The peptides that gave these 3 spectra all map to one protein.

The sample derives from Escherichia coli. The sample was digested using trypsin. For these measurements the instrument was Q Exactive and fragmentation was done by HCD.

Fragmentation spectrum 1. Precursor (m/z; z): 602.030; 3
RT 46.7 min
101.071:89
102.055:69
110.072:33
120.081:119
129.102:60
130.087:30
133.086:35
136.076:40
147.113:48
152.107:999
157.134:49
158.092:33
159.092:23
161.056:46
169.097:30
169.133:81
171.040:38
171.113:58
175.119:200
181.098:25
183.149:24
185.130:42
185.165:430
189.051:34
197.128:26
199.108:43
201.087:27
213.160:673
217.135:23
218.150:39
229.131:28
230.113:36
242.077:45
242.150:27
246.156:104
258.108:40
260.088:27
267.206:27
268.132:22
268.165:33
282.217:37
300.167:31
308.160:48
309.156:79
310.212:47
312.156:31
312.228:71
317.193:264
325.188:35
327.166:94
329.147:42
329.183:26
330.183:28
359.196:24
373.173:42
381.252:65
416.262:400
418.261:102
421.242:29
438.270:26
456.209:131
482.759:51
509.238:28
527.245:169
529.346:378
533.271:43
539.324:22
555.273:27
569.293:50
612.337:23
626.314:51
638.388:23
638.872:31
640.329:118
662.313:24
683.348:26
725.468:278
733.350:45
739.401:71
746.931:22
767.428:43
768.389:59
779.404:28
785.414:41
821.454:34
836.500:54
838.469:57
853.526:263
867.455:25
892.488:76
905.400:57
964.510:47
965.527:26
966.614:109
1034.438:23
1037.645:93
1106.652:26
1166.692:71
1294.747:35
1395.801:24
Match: VLVPTQEAIQK[+68.0262]LVAAR
How sure: 99%
Assignments: 213.160 -> b2, 185.165 -> a2, 416.262 -> y4, 529.346 -> y5, 725.468 -> y6, 317.193 -> y3, 853.526 -> y7, 175.119 -> y1, 527.245 -> internal-PTQEA, 456.209 -> internal-PTQE, 640.329 -> internal-PTQEAI, 966.614 -> y8, 246.156 -> y2, 327.166 -> internal-PTQ, 1037.645 -> y9, 101.071 -> imm(Q), 169.133 -> internal-VP-CO, 309.156 -> internal-PTQ-H2O, 1166.692 -> y10, 312.228 -> b3, 102.055 -> imm(E), 171.113 -> internal-VA, 838.469 -> b8, 836.500 -> y7-NH3, 157.134 -> internal-AI-CO, 310.212 -> internal-K[+68.0262]L, 199.108 -> internal-PT, 767.428 -> b7, 329.147 -> internal-QEA, 185.130 -> internal-AI, 258.108 -> internal-QE, 282.217 -> internal-K[+68.0262]L-CO, 230.113 -> internal-TQ, 325.188 -> internal-QK[+68.0262], 1294.747 -> y11, 158.092 -> y1-NH3, 300.167 -> y3-NH3, 638.872 -> y11-H2O 2+, 229.131 -> y2-NH3, 242.150 -> internal-IQ, 201.087 -> internal-EA, 197.128 -> internal-VP, 438.270 -> internal-IQK[+68.0262], 181.098 -> internal-PT-H2O, 1395.801 -> y12, 638.388 -> b6, 746.931 -> y13 2+

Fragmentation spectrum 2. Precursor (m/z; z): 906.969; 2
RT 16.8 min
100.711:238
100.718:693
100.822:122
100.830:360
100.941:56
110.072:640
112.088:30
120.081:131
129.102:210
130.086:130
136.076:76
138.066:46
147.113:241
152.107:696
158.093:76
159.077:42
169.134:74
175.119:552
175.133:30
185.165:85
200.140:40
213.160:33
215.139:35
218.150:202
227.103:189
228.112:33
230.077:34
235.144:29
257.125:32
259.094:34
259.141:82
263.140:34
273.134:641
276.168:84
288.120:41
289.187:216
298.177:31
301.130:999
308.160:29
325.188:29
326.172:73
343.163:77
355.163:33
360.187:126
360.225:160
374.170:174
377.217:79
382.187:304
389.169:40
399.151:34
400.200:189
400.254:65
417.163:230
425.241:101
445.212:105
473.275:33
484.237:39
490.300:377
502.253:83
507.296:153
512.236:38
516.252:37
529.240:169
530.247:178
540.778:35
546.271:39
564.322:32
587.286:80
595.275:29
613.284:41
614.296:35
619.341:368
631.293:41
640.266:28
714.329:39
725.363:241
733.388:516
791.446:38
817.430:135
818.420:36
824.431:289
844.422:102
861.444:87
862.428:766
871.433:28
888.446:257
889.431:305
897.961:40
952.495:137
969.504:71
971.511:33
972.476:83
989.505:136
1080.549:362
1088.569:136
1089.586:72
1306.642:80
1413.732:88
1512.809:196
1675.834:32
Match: HYVEK[+68.0262]VQQPEFAAAK
How sure: 99%
Assignments: 301.130 -> b2, 273.134 -> a2, 110.072 -> imm(H), 733.388 -> y7, 1080.549 -> b8, 382.187 -> b3-H2O, 824.431 -> b6, 147.113 -> y1, 725.363 -> b5, 289.187 -> y3, 129.102 -> y1-H2O, 218.150 -> y2, 1512.809 -> y13, 400.200 -> b3, 227.103 -> internal-PE, 374.170 -> internal-PEF, 529.240 -> b4, 360.225 -> y4, 507.296 -> y5, 952.495 -> b7, 1088.569 -> y10, 989.505 -> y9, 120.081 -> imm(F), 130.086 -> y1-NH3, 445.212 -> internal-PEFA, 844.422 -> y8-NH3, 425.241 -> internal-VEK[+68.0262], 1413.732 -> y12, 861.444 -> y8, 972.476 -> y9-NH3, 1306.642 -> b10, 587.286 -> internal-PEFAAA, 136.076 -> imm(Y), 326.172 -> internal-EK[+68.0262], 897.961 -> precursor-H2O 2+, 200.140 -> y2-H2O, 540.778 -> b8 2+, 263.140 -> internal-YV, 355.163 -> internal-QPE, 257.125 -> internal-QQ, 298.177 -> internal-EK[+68.0262]-CO, 235.144 -> internal-YV-CO, 308.160 -> internal-EK[+68.0262]-H2O

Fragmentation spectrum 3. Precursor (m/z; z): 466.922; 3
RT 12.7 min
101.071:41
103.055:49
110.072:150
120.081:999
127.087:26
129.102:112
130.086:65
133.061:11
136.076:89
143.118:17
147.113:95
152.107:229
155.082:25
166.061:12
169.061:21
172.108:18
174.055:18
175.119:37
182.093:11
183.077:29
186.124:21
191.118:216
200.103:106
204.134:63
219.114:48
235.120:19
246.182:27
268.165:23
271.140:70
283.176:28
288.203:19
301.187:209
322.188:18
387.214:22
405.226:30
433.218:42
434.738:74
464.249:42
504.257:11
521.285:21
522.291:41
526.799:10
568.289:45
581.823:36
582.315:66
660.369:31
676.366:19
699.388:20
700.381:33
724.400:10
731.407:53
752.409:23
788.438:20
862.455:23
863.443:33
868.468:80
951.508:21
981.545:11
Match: FAQAIHAK[+68.0262]YPGK
How sure: 99%
Assignments: 120.081 -> imm(F), 191.118 -> a2, 301.187 -> y3, 110.072 -> imm(H), 129.102 -> y1-H2O, 200.103 -> internal-AQ, 147.113 -> y1, 136.076 -> imm(Y), 868.468 -> y7, 434.738 -> y7 2+, 271.140 -> internal-AQA, 582.315 -> y10-NH3 2+, 130.086 -> y1-NH3, 204.134 -> y2, 731.407 -> y6, 219.114 -> b2, 568.289 -> internal-HAK[+68.0262]Y, 464.249 -> y4, 101.071 -> imm(Q), 660.369 -> y5, 405.226 -> internal-HAK[+68.0262], 283.176 -> y3-H2O, 127.087 -> internal-PG-CO, 155.082 -> internal-PG, 268.165 -> internal-AK[+68.0262], 186.124 -> y2-H2O, 322.188 -> internal-AIH, 172.108 -> internal-AQ-CO, 981.545 -> y8, 526.799 -> y9 2+

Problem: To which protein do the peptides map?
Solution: Isocitrate lyase (aceA, P0A9G6).

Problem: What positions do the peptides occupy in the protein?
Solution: VLVPTQEAIQKLVAAR (202-217), FAQAIHAKYPGK (301-312), HYVEKVQQPEFAAAK (377-391).

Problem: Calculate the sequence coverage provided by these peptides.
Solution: Residue count: 43 covered of 434 total (10%).